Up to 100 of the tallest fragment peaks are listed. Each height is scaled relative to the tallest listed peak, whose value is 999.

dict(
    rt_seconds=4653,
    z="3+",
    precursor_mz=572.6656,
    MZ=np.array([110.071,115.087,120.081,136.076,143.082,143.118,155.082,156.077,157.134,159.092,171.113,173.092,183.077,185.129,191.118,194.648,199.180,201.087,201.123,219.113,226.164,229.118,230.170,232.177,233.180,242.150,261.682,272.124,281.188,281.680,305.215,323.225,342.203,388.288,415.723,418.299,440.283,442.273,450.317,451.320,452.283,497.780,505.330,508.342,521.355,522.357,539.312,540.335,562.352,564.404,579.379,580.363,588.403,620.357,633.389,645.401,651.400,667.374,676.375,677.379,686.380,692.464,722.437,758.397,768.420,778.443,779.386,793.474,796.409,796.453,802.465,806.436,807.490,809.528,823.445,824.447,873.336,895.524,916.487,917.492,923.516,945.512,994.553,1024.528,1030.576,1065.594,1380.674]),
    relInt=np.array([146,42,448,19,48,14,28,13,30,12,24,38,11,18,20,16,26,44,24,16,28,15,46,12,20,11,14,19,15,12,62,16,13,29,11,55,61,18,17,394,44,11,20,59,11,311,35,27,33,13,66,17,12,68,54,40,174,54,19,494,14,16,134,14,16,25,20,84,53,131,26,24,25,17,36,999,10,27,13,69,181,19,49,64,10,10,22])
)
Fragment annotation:
824.447 → b5+
677.379 → b4+
120.081 → imm. F
451.320 → y1+
522.357 → y2+
923.516 → b6+
651.400 → y3+
722.437 → y4+
796.453 → a5+
793.474 → y5+
620.357 → b3+
305.215 → cleaved tag
418.299 → b1+
633.389 → y3-H2O+
994.553 → b7+
143.082 → int. AA
201.087 → int. AE
115.087 → int. AA-CO
173.092 → int. AE-CO
226.164 → y1++
895.524 → a6+
171.113 → int. VA
806.436 → b5-H2O+
505.330 → b2+
272.124 → int. AAE
143.118 → int. VA-CO
261.682 → y2++
183.077 → int. AE-H2O
242.150 → int. VAA
1065.594 → b8+
Likeliest peptide: [TMTpro]-LSDGFVAAEAK[TMTpro] - 99%
Chemical formula: C65[13C]14H128N14[15N]4O23
Calculated mass: 1714.9751 Da
Bond coverage: 10 of 10
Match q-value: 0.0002
Stretches of unproven order: none

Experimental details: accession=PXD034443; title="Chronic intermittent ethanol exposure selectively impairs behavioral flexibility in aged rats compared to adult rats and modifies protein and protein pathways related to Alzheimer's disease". Sample origin: Rattus norvegicus. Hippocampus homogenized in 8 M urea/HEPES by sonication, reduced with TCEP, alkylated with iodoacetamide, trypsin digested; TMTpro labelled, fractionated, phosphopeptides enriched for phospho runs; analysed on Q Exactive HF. The sample: material: hippocampus; time: young adult (8 weeks old at start); tmt mix: ethanol gavage and water gavage rats; fraction: 3. Proteolysis was carried out with trypsin. The peptides were measured on Q Exactive HF.